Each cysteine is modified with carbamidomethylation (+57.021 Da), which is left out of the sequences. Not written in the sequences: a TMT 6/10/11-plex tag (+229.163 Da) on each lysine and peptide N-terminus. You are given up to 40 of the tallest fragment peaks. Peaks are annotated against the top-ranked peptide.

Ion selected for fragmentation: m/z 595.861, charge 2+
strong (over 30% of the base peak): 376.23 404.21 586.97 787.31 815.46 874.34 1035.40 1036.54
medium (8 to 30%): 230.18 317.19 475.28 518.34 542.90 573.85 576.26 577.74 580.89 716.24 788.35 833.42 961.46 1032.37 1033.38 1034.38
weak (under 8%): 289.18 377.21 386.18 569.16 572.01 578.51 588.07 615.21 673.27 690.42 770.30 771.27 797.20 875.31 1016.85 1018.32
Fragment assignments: 289.18 a1; 317.19 b1; 376.23 y1 or a2; 386.18 b2-H2O; 404.21 b2; 475.28 y2; 576.26 y3; 586.97 p-H2O++; 615.21 b4; 673.27 y4-NH3; 690.42 y4; 716.24 b5; 770.30 y5-NH3; 787.31 y5; 788.35 y5 isotope; 797.20 b6-H2O; 815.46 b6; 874.34 y6; 875.31 y6 isotope
Proposed peptide: SSPNTVK (confidence 99%)
Mods: only the fixed ones | Molecular formula: C46[13C]8H93N11[15N]2O16 | Cleavages seen: 6 of 6 | Protein's organism: Mus musculus | Neutral mass: 1189.707 Da

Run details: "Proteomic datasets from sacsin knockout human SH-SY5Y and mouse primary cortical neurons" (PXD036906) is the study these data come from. Organism: Mus musculus. The proteins had been digested by trypsin. How were the ions fragmented? By CID. Fragment tolerance: 0.5 m/z.